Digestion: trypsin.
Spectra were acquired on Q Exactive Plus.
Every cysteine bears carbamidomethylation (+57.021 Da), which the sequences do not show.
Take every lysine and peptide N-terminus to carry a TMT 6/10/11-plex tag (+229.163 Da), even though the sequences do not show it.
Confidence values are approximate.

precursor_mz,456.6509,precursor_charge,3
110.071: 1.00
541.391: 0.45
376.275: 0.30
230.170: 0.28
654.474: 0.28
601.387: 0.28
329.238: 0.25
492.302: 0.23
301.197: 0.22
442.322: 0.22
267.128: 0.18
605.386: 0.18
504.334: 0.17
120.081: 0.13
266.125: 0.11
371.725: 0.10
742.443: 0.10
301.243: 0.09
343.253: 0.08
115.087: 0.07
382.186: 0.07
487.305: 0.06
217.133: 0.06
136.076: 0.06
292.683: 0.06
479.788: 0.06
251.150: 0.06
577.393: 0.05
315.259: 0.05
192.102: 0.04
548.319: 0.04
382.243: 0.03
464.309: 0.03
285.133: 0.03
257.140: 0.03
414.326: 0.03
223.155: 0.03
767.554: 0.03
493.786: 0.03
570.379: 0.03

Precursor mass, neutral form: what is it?
1366.931 Da, which is the difference m/z − 1.00728 multiplied by 3.

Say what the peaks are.
376.275 = y1; 504.334 = y2; 601.387 = y3; 301.197 = y3^2+; 329.238 = b1; 442.322 = b2; 541.391 = b3; 654.474 = b4; 767.554 = b5; 487.305 = y2-17; 292.683 = y3-17^2+; 301.243 = a1; 414.326 = a2; 230.170 = tag ion

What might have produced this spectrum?
VIVLLPQK
ID confidence: 99%

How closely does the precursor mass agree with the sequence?
Computed m/z 456.6512, giving -0.6 ppm error.

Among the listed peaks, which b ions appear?
b1, b2, b3, b4 and b5.

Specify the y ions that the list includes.
y1, y2 and y3.